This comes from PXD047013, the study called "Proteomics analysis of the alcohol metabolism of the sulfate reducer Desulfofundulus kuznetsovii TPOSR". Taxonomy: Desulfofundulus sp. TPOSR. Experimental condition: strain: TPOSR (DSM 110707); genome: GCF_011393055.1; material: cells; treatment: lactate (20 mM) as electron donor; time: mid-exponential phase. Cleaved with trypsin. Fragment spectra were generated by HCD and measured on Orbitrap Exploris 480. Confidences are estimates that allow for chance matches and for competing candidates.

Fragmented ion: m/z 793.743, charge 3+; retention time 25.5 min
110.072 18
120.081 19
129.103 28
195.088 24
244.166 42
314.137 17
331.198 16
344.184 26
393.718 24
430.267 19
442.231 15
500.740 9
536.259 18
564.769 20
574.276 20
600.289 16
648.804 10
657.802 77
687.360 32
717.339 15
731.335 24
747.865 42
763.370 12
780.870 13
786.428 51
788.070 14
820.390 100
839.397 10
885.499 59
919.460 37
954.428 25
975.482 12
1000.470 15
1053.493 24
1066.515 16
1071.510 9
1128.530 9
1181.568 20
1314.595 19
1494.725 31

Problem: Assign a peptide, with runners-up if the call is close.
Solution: {"HGHEILVVPTDKVDYMDVSPK": "99%"}

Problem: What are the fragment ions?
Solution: b8 885.499, b7 786.428, y13++ 747.865, y2 244.166, b6 687.360, y13 1494.725, y1-H2O 129.103, b6++ 344.184, y8 954.428, b7++ 393.718, y9 1053.493, b2 195.088, b5 574.276, y4 430.267, H immonium 110.072, b3-H2O 314.137, y3 331.198, int. PTDK 442.231, precursor-NH3+++ 788.070, b17++ 975.482, y7 839.397
Looks chimeric with: GEKAREAEEAGADFVGAEDMVAK [z=3] - y7 763.370, y8 820.390, y9 919.460, b9 1000.470, b10 1071.510, b11 1128.530, b13 1314.595